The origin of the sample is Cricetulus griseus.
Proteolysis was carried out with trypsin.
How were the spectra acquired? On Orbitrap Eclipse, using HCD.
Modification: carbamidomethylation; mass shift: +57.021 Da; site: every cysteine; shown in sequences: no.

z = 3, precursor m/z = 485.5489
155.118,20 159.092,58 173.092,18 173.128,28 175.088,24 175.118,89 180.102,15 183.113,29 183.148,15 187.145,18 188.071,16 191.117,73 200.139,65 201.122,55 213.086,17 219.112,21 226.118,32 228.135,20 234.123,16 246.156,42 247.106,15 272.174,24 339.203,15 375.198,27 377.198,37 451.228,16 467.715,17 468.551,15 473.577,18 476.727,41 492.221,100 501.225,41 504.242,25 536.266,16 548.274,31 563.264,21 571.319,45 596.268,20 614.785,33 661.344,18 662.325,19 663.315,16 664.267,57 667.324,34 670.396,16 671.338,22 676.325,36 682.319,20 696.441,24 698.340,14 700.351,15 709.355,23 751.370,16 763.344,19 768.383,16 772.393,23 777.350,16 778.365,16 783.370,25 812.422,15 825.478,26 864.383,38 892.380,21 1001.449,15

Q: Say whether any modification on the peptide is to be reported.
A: Modifications to report: none.

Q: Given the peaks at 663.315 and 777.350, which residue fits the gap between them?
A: The gap comes to 114.035. The residue that fits is asparagine (N), residue mass 114.043.

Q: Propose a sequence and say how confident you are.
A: DIRDYNDADMAR
ID confidence: 0.99
Close rivals: nothing close

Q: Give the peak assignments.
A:
492.22	y4+
175.12	y1+
201.12	a2+
246.16	y2+
864.38	a7+
377.20	y3+
563.26	y5+
892.38	b7+
663.32	b5+
777.35	b6+

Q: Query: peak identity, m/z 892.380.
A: The identity of the m/z 892.380 peak is b7+: the first 7 residues (DIRDYND), charge 1+.